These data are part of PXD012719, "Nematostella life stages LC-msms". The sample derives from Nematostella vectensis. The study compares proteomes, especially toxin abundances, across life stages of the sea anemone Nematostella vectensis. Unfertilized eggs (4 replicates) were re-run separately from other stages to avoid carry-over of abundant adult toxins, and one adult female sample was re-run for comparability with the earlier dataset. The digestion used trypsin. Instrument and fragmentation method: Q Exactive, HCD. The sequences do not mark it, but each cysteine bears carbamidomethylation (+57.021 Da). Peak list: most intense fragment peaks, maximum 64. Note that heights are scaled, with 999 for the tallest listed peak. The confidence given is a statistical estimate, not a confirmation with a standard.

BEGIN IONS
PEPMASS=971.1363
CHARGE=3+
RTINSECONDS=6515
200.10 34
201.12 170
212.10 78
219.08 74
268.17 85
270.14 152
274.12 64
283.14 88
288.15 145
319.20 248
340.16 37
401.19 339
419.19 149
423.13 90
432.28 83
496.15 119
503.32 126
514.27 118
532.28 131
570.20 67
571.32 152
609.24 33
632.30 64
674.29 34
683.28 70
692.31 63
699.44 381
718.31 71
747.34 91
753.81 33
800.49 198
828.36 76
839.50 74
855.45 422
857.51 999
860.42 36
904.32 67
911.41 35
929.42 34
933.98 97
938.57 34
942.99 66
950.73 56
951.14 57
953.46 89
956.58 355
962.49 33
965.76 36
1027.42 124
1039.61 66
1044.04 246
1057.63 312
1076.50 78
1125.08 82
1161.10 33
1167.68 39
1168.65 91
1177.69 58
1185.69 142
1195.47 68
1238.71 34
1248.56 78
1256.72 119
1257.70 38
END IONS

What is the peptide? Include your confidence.
SISMICYGDPAGNSAMAQTVGTPVAITAK (near certain)

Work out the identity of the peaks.
- 857.51: y9
- 699.44: y7
- 956.58: y10
- 401.19: b4-H2O
- 1057.63: y11
- 319.20: y3
- 800.49: y8
- 201.12: b2
- 270.14: b3-H2O
- 419.19: b4
- 288.15: b3
- 1185.69: y12
- 532.28: b5
- 503.32: y5
- 1027.42: b9
- 1256.72: y13
- 496.15: internal CYGD
- 514.27: b5-H2O
- 933.98: y20-H2O++
- 1168.65: y12-NH3
- 268.17: internal PVA
- 432.28: y4
- 219.08: internal SM
- 839.50: y9-H2O
- 1039.61: y11-H2O
- 942.99: y20++
- 274.12: internal IC
- 692.31: b6
- 1167.68: y12-H2O
- 340.16: internal PAGN
- 674.29: b6-H2O
- 1238.71: y13-H2O
- 200.10: internal AQ
- 938.57: y10-H2O

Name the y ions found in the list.
y3, y4, y5, y7, y8, y9, y10, y11, y12, y13 and y20.